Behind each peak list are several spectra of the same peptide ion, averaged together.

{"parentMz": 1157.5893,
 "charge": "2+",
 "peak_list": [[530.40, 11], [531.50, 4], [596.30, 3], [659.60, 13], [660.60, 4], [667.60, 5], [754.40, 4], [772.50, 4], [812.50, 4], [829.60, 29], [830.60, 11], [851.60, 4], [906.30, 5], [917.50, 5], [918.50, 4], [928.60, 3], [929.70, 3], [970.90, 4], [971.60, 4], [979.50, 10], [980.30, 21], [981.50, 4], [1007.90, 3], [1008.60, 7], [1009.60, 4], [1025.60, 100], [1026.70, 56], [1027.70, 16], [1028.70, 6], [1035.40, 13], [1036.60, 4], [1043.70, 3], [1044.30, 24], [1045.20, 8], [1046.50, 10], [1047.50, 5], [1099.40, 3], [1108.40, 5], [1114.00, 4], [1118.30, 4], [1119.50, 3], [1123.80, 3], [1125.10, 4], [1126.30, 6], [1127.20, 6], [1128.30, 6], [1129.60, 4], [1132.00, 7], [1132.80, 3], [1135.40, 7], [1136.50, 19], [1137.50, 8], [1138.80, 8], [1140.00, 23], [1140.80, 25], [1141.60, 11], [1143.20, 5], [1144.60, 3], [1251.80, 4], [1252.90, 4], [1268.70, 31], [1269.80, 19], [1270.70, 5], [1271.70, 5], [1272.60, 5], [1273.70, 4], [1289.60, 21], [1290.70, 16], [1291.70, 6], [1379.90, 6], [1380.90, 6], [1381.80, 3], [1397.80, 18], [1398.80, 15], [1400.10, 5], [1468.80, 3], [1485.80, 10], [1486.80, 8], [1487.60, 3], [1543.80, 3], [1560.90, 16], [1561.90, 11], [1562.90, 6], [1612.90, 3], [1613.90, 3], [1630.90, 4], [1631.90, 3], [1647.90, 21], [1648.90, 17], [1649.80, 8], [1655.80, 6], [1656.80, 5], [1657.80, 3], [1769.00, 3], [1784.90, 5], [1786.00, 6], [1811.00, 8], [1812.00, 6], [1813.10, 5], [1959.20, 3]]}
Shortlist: {"VKEFYSYENEPVGIENLKR": 0.99}
Molecular formula: C105H160N26O33
Calculated monoisotopic mass: 2313.1641 Da
Bond coverage: 13 of 18
Protein match: Microsomal triglyceride transfer protein large subunit (Mttp, D4A1W8)
Residues whose order the peaks leave open: V1-K2, N9-E10, N16-R19
Labelled peaks: y(4) at 530.40 | y(4) M+1 at 531.50 | y(5) at 659.60 | y(5) M+1 at 660.60 | b(6) at 754.40 | y(6) at 772.50 | y(7)-NH3 at 812.50 | y(7) at 829.60 | y(7) M+1 at 830.60 | b(7) at 917.50 | b(7) M+1 at 918.50 | y(8) at 928.60 | y(16)²⁺ at 979.50 | y(9)-NH3 at 1008.60 | y(9)-NH3 M+1 at 1009.60 | y(9) at 1025.60 | y(9) M+1 at 1026.70 | y(17)²⁺ at 1044.30 | b(8) at 1046.50 | b(8) M+1 at 1047.50 | y(11)-NH3 at 1251.80 | y(11)-NH3 M+1 at 1252.90 | y(11) at 1268.70 | y(11) M+1 at 1269.80 | b(10)-NH3 at 1272.60 | b(10)-NH3 M+1 at 1273.70 | b(10) at 1289.60 | b(10) M+1 at 1290.70 | y(12) at 1397.80 | y(12) M+1 at 1398.80 | b(12)-NH3 at 1468.80 | b(12) at 1485.80 | b(12) M+1 at 1486.80 | y(13)-NH3 at 1543.80 | y(13) at 1560.90 | y(13) M+1 at 1561.90 | y(14)-NH3 at 1630.90 | y(14)-NH3 M+1 at 1631.90 | y(14) at 1647.90 | y(14) M+1 at 1648.90 | b(14) at 1655.80 | b(14) M+1 at 1656.80 | b(15) at 1784.90 | b(15) M+1 at 1786.00 | y(15) at 1811.00 | y(15) M+1 at 1812.00

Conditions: The sample derives from Rattus norvegicus. MS/MS fragmentation: CID. Fragment tolerance: 0.5 m/z.